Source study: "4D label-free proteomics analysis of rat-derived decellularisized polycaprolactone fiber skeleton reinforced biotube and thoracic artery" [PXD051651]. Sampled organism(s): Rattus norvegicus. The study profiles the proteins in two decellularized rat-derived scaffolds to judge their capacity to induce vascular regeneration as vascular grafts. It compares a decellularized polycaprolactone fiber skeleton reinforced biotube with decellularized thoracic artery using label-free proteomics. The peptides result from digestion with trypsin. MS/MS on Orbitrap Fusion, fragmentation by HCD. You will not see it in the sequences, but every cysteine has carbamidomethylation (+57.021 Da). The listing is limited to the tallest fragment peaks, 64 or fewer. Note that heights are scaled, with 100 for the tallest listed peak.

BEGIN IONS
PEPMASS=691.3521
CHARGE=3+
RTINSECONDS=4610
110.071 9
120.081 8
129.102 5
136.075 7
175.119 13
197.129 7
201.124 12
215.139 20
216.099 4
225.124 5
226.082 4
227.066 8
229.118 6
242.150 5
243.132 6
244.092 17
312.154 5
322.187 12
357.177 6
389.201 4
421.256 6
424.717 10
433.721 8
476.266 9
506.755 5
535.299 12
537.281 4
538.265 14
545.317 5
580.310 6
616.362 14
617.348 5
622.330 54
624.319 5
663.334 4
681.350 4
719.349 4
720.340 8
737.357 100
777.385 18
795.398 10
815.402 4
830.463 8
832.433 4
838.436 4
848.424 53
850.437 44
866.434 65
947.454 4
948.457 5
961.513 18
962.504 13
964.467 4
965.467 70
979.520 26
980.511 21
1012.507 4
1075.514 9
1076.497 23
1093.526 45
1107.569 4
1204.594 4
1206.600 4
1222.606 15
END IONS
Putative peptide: ELSLHTNALQDLDSNVFR (0.99)
Molecular formula: C89H142N26O31; Monoisotopic mass: 2071.0334 Da; Mass error: +0.5 ppm; Matched intensity: 84%; Bonds covered: 15 of 17; Protein match: Leucine-rich repeat-containing protein 15 (Lrrc15, Q8R5M3)
Peak identities:
110.071,Imm-H
120.081,Imm-F
175.119,y1
201.124,internal LS
215.139,a2
216.099,internal TN
225.124,b2-H2O
229.118,internal DL
242.150,internal LQ
243.132,b2
244.092,internal QD
312.154,b3-H2O
322.187,y2
357.177,internal LQD
389.201,b7-H2O 2+
421.256,y3
424.717,b8-H2O 2+
433.721,b8 2+
535.299,y4
538.265,y9-H2O 2+
580.310,b5
622.330,y5
681.350,b6
719.349,y6-H2O
737.357,y6
777.385,b7-H2O
795.398,b7
815.402,y14 2+
832.433,y7-H2O
838.436,a8
848.424,b8-H2O
850.437,y7
866.434,b8
947.454,y8-H2O
961.513,b9-H2O
965.467,y8
979.520,b9
1075.514,y9-H2O
1076.497,y9-NH3
1093.526,y9
1107.569,b10
1204.594,b11-H2O
1206.600,y10
1222.606,b11